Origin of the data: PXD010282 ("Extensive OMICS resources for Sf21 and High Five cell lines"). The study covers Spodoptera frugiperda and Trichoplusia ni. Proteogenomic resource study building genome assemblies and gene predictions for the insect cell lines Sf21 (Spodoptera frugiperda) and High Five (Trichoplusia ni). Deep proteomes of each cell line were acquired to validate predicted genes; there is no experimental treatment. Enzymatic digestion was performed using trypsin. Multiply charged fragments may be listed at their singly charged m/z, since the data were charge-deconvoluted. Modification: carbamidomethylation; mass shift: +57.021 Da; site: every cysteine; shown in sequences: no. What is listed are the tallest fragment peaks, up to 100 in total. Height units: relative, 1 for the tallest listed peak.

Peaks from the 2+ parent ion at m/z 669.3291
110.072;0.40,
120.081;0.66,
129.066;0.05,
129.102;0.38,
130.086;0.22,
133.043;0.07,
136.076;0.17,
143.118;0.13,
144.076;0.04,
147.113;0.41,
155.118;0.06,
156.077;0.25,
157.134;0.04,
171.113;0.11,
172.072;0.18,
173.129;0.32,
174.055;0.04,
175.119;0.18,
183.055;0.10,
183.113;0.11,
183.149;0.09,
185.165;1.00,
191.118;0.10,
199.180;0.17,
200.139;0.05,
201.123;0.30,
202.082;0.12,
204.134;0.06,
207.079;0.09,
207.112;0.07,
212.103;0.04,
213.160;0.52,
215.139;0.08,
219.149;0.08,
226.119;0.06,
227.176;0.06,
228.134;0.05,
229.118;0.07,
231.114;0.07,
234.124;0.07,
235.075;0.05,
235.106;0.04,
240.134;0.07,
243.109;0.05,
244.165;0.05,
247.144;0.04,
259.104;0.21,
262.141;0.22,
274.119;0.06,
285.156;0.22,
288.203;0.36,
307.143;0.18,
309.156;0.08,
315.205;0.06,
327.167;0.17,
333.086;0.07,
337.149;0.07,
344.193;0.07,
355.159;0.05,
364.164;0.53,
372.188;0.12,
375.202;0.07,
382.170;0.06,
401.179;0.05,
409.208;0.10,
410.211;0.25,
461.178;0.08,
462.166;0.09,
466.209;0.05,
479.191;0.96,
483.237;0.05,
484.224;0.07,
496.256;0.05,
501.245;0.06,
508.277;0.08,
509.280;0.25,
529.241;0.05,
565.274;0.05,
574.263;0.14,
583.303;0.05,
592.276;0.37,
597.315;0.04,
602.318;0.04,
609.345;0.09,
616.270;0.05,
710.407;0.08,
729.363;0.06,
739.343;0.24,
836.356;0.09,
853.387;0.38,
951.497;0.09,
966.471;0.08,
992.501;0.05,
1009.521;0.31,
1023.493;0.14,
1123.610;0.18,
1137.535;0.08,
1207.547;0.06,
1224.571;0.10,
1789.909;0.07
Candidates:
1) ISNGLNFLN(+0.98)GCK (99%)
PTMs: deamidation on N9; Elemental formula: C57H92N16O19S; Calculated monoisotopic mass: 1336.6445 Da; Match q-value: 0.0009
Peak identities: 479.191 -> y4 | 120.081 -> imm F | 364.164 -> y3 | 147.113 -> y1 | 853.387 -> y7 | 129.102 -> y1-H2O | 592.276 -> y5 | 173.129 -> a2 | 201.123 -> b2 | 739.343 -> y6 | 285.156 -> int(NGL) | 130.086 -> y1-NH3 | 259.104 -> int(SNG) | 307.143 -> y2 | 1023.493 -> y9 | 372.188 -> b4 | 183.113 -> b2-H2O | 1224.571 -> y11 | 462.166 -> y4-NH3 | 836.356 -> y7-NH3 | 461.178 -> y4-H2O | 966.471 -> y8 | 1137.535 -> y10 | 375.202 -> int(LNF) | 333.086 -> int(N(+0.98)GC) | 133.043 -> imm C(cam) | 344.193 -> a4 | 729.363 -> b7-NH3 | 1207.547 -> y11-NH3 | 355.159 -> b4-NH3